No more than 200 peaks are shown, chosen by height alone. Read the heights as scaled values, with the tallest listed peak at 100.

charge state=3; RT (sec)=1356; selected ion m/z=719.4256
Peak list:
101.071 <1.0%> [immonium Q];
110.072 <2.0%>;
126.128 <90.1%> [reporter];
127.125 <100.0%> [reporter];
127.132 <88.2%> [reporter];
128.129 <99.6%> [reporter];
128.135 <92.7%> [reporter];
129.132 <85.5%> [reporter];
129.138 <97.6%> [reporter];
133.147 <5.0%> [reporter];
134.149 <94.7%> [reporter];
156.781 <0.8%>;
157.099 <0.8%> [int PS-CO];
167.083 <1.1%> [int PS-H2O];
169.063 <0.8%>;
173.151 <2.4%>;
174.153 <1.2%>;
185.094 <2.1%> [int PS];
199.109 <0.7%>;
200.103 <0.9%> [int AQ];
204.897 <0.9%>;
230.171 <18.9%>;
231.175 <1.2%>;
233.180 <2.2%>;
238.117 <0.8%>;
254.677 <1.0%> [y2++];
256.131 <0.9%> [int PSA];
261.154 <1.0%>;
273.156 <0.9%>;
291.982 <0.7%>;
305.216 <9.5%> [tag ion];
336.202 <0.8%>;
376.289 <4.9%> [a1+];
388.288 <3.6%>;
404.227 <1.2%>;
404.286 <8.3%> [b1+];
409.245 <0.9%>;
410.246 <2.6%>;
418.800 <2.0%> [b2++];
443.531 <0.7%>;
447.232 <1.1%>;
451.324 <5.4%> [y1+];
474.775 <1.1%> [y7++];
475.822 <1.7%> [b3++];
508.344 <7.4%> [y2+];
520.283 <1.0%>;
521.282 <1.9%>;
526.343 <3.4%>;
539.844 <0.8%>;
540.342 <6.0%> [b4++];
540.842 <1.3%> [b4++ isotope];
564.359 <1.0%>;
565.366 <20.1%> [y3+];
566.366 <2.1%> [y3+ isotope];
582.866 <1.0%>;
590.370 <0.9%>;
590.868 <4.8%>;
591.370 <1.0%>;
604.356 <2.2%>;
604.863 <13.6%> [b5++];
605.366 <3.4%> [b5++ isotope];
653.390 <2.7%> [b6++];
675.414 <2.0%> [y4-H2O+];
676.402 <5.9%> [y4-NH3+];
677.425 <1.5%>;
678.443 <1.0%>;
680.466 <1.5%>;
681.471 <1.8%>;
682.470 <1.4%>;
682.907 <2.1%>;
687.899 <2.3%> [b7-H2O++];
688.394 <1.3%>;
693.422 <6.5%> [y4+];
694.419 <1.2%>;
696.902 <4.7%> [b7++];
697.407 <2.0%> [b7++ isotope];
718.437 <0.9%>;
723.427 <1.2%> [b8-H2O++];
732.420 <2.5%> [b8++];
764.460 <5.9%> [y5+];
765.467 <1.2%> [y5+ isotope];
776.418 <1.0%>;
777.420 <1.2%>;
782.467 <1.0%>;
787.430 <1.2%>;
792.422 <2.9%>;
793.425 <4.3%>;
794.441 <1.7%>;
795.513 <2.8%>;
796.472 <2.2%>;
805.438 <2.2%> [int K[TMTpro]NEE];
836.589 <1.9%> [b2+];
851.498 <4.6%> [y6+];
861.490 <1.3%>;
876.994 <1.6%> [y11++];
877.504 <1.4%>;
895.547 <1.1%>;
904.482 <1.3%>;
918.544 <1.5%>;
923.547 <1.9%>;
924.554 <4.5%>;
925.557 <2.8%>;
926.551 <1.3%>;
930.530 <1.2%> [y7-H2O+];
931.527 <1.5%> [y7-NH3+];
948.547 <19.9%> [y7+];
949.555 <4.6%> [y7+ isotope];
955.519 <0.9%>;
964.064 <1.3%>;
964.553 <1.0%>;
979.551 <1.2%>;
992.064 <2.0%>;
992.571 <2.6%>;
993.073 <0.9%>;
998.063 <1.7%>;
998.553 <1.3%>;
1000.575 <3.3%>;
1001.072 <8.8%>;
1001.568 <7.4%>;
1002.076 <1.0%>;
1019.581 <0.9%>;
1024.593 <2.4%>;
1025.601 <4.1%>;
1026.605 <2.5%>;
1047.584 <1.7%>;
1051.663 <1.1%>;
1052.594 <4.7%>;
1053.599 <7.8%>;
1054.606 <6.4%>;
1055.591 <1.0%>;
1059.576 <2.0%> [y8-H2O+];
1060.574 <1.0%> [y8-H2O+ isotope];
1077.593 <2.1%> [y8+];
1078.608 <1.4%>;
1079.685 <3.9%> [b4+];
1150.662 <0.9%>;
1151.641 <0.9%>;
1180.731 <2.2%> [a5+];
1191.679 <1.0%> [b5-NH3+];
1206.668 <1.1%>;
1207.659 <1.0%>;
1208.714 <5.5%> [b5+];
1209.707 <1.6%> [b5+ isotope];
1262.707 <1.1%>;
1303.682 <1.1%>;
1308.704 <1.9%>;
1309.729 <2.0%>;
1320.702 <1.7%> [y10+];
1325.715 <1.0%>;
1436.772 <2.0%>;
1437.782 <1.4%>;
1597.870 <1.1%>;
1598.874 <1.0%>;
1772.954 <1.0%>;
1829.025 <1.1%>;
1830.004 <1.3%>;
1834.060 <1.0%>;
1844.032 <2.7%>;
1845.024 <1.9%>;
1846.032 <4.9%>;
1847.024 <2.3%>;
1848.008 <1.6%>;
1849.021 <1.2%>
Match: [TMTpro]-VK[TMTpro]NEEPSAQGGK[TMTpro]
ID confidence: firm, 99%
Runners-up: none
Mods: a TMTpro tag on the N-terminus, a TMTpro tag on K2 and a TMTpro tag on K12 | Formula: C75[13C]21H161N19[15N]6O29 | Calculated monoisotopic mass: 2155.2419 Da | Error: +6.1 ppm | Share of listed intensity explained: 81% | Backbone bonds with an ion: 11 of 11 | Protein match: Cytospin-B (Specc1, Q5SXY1) | Residues: 450-461 | Organism: Mus musculus | Neutral mass: 2155.255 Da | Residues whose order the peaks leave open: none

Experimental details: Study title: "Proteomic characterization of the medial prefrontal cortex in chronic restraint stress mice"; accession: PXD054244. The specimen is from Mus musculus. Sample conditions: material: medial prefrontal cortex. Enzyme: trypsin. Spectra from Orbitrap Fusion Lumos.